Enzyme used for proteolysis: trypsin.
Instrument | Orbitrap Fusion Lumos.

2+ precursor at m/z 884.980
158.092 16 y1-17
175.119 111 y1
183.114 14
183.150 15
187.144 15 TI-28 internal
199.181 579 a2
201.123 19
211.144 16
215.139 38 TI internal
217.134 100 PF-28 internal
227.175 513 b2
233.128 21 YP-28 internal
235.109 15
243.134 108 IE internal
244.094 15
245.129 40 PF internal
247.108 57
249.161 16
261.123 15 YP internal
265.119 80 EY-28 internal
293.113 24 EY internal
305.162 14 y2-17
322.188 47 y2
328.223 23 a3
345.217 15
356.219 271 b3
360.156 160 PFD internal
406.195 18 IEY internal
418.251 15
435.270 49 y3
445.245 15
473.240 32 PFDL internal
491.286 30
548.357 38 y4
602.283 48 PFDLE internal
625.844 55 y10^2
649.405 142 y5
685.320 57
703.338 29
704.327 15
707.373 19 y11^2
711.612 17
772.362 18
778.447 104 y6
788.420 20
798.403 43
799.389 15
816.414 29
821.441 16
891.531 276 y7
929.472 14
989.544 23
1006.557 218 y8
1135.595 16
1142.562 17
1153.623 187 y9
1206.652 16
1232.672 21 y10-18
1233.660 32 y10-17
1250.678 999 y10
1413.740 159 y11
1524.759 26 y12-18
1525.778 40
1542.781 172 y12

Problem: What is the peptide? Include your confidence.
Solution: IIEYPFDLETIIFR [firm]